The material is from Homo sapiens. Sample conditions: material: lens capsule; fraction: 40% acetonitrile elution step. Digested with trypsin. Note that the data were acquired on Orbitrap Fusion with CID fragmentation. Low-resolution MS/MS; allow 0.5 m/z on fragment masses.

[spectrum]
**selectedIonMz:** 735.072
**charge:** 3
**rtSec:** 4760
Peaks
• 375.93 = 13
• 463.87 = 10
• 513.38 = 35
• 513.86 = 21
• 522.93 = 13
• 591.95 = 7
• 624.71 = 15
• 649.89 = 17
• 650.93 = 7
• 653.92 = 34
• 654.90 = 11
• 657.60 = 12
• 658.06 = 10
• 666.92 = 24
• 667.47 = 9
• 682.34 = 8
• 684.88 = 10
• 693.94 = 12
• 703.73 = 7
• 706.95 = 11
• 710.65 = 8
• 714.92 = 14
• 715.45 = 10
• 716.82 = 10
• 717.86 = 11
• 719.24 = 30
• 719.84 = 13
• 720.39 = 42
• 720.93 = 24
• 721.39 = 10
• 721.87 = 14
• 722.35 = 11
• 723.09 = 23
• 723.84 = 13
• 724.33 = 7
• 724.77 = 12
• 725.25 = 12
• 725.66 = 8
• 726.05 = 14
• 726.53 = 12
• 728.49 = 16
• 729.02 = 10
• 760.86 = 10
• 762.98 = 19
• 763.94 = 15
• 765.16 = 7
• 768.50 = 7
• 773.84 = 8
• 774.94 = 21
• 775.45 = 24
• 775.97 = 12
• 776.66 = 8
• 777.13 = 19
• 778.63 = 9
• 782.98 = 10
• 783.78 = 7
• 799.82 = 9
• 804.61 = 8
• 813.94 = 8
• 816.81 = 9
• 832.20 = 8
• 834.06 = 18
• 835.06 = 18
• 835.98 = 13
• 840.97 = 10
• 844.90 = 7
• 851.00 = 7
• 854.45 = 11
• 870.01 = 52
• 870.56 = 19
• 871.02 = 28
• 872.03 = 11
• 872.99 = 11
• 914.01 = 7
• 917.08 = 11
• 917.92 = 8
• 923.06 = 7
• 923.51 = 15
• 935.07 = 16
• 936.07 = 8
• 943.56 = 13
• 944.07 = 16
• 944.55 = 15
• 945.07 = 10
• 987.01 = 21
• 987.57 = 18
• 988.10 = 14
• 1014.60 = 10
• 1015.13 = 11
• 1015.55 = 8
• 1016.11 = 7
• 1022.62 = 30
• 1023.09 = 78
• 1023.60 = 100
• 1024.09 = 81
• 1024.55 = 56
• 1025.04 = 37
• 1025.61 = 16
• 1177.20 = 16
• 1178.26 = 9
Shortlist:
1) (tmt)-SFWLATIERSEMFK(tmt) (secure, 99%)
Modifications: a TMT 6/10/11-plex tag on the N-terminus and a TMT 6/10/11-plex tag on K14; Formula: C97[13C]8H161N21[15N]2O26S; Calculated monoisotopic mass: 2202.1913 Da; Protein match: Collagen alpha-1(IV) chain (COL4A1, P02462); Neutral mass: 2202.194 Da; Cleavage: one end was not made by the enzyme; Residues the ladder does not order: I7-E8
Assigned peaks: y(1) = 375.93, b(2) = 463.87, y(6)++ = 513.38, y(2) = 522.93, b(3) = 649.89, b(3) isotope = 650.93, y(3) = 653.92, y(3) isotope = 654.90, b(9)++ = 666.92, b(10)++ = 710.65, y(10)++ = 720.39, b(4) = 762.98, b(11)++ = 774.94, y(11)++ = 777.13, y(4) = 782.98, b(5) = 834.06, y(5) = 870.01, b(13)++ = 914.01, b(6) = 935.07, b(6) isotope = 936.07, y(13)++ = 943.56, b(8) = 1177.20, b(8) isotope = 1178.26